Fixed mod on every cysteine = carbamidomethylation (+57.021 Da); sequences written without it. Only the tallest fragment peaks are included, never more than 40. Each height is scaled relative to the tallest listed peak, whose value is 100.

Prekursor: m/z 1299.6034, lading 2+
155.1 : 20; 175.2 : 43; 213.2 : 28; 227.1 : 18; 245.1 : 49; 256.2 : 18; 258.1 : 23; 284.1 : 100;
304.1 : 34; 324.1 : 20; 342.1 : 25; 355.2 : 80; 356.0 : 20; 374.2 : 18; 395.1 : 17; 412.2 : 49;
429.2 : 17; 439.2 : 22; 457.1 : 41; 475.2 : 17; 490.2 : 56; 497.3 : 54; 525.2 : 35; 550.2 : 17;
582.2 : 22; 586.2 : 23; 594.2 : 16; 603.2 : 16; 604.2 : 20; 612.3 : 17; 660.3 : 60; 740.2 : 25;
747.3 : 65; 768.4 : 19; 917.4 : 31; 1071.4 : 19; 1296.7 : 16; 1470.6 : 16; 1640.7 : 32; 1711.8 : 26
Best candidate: ETEDEPGEAGLSSGPAPGGLSGLWER
ID confidence: almost certain
Mass error: +1.6 ppm | Explained intensity: 48% | Backbone bonds with an ion: 14 of 25
Fragment ions:
y1: 175.2
y2: 304.1
y3: 490.2
y4: 603.2
y5: 660.3
y6: 747.3
y8: 917.4
y10: 1071.4
y13: 1296.7
y15: 1470.6
y17: 1640.7
y18: 1711.8
b4: 475.2
b5: 604.2
b2-H2O: 213.2
b3-H2O: 342.1
b4-H2O: 457.1
b5-H2O: 586.2
b7-H2O: 740.2

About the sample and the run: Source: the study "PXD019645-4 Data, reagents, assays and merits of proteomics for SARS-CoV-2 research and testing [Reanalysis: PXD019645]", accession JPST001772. Proteins were digested with trypsin. Measurements were performed with Orbitrap Fusion Lumos as the instrument. The fragment scans are low resolution (about ±0.5 m/z).